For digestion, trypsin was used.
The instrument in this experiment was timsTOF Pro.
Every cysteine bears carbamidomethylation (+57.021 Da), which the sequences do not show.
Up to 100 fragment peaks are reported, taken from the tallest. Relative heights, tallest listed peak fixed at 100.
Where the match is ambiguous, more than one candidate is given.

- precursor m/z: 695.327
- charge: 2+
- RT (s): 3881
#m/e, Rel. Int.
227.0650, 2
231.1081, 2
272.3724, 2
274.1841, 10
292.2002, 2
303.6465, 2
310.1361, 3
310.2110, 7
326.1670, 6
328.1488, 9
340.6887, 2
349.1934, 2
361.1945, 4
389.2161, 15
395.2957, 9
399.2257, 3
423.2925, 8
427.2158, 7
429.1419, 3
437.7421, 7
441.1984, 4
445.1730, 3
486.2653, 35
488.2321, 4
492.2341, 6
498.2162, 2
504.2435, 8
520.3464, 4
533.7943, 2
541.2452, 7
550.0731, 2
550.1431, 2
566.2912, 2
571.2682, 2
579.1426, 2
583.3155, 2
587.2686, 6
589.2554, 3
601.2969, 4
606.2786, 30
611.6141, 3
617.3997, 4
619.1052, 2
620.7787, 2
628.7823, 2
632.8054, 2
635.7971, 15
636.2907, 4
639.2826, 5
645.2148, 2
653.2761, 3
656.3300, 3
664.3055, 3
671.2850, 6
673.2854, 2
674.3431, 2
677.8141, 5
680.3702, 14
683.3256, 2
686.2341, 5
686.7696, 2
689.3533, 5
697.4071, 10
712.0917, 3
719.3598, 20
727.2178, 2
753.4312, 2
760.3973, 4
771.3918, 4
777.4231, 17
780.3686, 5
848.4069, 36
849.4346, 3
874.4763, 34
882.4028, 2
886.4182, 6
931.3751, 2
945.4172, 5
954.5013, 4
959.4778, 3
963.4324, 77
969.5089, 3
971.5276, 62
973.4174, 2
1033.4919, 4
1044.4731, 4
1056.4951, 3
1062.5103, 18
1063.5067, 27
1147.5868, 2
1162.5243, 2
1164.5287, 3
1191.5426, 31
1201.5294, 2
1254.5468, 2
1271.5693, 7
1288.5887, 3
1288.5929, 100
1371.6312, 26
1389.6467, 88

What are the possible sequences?
TPEVDELNMWR
Confidence: secure
Lower-ranked matches: -

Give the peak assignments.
[(361.1945, "y2"), (492.2341, "y3"), (606.2786, "y4"), (719.3598, "y5"), (848.4069, "y6"), (963.4324, "y7"), (1062.5103, "y8"), (1191.5426, "y9"), (1288.5929, "y10"), (328.1488, "b3"), (427.2158, "b4"), (671.2850, "b6"), (589.2554, "y4-NH3"), (945.4172, "y7-H2O"), (587.2686, "y9-H2O²⁺"), (1271.5693, "y10-NH3"), (635.7971, "y10-H2O²⁺"), (636.2907, "y10-NH3²⁺"), (310.1361, "b3-H2O"), (653.2761, "b6-H2O"), (1389.6467, "precursor"), (326.1670, "int(PEV)"), (441.1984, "int(PEVD)"), (683.3256, "int(PEVDEL)")]

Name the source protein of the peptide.
Pentraxin family member (ptx, A0A6M3YVS4, Cyprinus carpio), residues 76 to 86 (shared; other genes: 3).

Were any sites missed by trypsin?
No missed cleavages.

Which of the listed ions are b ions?
b3, b4 and b6.

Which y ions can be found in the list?
y2, y3, y4, y5, y6, y7, y8, y9 and y10.